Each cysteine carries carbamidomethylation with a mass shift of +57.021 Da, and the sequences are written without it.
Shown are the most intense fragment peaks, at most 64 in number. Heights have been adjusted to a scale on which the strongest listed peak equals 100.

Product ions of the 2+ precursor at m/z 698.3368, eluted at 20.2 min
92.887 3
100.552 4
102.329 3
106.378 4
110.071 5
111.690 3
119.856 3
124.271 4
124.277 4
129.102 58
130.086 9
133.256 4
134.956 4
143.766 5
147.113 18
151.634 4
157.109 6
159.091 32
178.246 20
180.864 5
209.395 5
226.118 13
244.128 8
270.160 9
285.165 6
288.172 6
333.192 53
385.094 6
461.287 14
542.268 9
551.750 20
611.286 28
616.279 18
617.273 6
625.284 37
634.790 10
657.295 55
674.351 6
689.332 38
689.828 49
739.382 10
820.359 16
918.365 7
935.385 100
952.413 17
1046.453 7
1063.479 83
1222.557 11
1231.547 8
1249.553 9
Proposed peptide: RQQEDYDKWK
P(correct): 99%
Alternatives: none in contention
PTMs: none; Molecular formula: C61H90N18O20; Monoisotopic mass: 1394.6579 Da; Error: +0.8 ppm; Matched intensity: 78%; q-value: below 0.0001; Stretches of unproven order: R1-Q2, Q3-E4
Peak labels:
* 129.10 = y1-H2O
* 130.09 = y1-NH3
* 147.11 = y1
* 159.09 = W immonium
* 244.13 = DK internal
* 285.17 = b2
* 333.19 = y2
* 461.29 = y3
* 542.27 = b4
* 611.29 = y9-H2O^2+
* 616.28 = b9-H2O^2+
* 625.28 = b9^2+
* 657.30 = b5
* 689.33 = p-H2O^2+
* 689.83 = p-NH3^2+
* 739.38 = y5
* 820.36 = b6
* 918.37 = b7-NH3
* 935.39 = b7
* 1046.45 = b8-NH3
* 1063.48 = b8
* 1231.55 = b9-H2O
* 1249.55 = b9

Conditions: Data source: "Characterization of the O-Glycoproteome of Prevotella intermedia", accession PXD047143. The sample originates from Prevotella intermedia ATCC 25611 = DSM 20706. Sample details: strain: ATCC 25611. Proteolysis: trypsin. The measurements were made on Orbitrap Fusion Lumos.